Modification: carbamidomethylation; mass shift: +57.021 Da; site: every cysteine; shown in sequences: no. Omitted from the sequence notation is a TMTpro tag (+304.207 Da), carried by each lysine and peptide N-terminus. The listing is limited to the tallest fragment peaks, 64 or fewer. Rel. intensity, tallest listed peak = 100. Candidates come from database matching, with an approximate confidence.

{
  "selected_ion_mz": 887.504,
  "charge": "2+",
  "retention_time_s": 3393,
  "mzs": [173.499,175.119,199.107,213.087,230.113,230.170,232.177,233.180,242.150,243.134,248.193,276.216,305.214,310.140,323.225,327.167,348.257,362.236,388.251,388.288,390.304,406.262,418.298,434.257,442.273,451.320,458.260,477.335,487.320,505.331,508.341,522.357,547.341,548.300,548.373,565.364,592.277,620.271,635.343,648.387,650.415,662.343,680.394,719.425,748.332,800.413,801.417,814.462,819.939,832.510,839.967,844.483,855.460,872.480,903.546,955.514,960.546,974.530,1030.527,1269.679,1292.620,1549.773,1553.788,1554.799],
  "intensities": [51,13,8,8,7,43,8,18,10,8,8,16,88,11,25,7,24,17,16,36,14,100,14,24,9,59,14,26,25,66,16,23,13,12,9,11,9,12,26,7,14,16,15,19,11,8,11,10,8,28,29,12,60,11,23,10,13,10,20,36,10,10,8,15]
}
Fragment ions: 451.320: y1 +K; 522.357: y2 +A; 650.415: y3 +Q; 960.546: y5 +FY; 1269.679: y8 +PPD; 635.343: y8++; 406.262: b1 +T; 505.331: b2 +V; 814.462: b5 +PPD; 487.320: b2-H2O; 477.335: a2; 310.140: PPD internal; 620.271: PPDFY internal; 748.332: PPDFYQ internal; 305.214: tag ion
Call: TVPPDFYQAK
Assignment confidence: 0.99
Molecular formula: C71[13C]14H130N14[15N]4O22; Theoretical neutral mass: 1772.9958 Da; Explained intensity: 39%; Backbone bonds with an ion: 6 of 9; Species: Rattus norvegicus; Precursor neutral mass: 1772.993 Da; Residues whose order the peaks leave open: P3-D5, F6-Y7

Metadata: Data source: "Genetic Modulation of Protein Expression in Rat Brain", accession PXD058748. Organism(s): Rattus norvegicus. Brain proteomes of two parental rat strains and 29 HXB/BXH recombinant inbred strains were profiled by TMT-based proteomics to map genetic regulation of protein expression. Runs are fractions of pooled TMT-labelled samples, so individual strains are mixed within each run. Conditions of this sample: material: whole brain. Proteolysis was carried out with trypsin. For these measurements the instrument was Orbitrap Fusion and fragmentation was done by HCD.